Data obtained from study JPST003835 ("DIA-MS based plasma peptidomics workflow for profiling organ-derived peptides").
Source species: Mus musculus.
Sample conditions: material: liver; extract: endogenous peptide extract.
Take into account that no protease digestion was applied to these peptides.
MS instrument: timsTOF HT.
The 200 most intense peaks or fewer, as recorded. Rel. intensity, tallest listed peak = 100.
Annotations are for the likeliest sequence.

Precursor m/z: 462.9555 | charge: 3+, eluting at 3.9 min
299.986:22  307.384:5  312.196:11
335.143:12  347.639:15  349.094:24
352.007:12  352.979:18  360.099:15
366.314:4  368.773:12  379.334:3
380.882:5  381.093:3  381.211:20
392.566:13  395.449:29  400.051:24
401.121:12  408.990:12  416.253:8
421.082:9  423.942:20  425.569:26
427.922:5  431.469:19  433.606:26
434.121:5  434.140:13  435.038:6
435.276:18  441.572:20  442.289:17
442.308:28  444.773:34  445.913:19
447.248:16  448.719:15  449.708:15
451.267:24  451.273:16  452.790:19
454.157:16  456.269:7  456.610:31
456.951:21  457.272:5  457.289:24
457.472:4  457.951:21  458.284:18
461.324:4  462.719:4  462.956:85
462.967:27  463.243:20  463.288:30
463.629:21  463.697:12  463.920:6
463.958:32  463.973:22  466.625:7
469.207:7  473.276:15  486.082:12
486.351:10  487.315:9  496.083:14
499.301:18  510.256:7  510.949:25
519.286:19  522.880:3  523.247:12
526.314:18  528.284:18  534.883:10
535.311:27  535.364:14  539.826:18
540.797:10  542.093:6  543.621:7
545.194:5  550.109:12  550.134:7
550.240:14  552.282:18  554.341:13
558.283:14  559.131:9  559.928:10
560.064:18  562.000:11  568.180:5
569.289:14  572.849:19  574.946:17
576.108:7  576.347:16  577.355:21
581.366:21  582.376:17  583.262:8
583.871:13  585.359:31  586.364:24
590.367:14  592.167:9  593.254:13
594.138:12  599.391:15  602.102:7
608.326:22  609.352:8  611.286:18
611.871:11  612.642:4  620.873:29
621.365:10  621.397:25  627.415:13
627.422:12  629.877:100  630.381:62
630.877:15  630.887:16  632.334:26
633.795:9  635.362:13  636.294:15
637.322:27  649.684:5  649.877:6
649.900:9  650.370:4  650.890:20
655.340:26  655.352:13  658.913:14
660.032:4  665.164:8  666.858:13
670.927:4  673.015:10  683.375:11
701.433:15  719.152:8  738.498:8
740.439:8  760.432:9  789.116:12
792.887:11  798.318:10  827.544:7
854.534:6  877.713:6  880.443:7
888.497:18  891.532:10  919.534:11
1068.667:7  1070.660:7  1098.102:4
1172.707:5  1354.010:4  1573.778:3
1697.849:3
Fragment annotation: {"447.248": "y4", "632.334": "y6 +GQ", "760.432": "y7 +K", "444.773": "y8++ +K", "473.276": "y9++ +G", "629.877": "y12++ +SLI", "442.308": "b4", "627.422": "b6 +GK", "1068.667": "b10", "558.283": "y5-NH3", "577.355": "y11-H2O++", "620.873": "y12-H2O++", "621.365": "y12-NH3++", "312.196": "b3-NH3", "738.498": "b7-NH3", "526.314": "b10-NH3++", "590.367": "b11-NH3++", "456.951": "precursor-H2O+++", "457.289": "precursor-H2O+++ M+1", "630.381": "y12++ M+1", "630.877": "y12++ M+2", "630.887": "y12++ M+2"}
Candidates:
1. KSLIGKKGQQKTA, probable, 85%
2. none of these, unlikely, 15%
PTMs: none; Elemental formula: C60H111N19O18; Mass error: +6.6 ppm; Backbone bonds with an ion: 7 of 12; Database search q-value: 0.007; Source protein: Histone H2A.V (H2az2, Q3THW5); Location: 116-128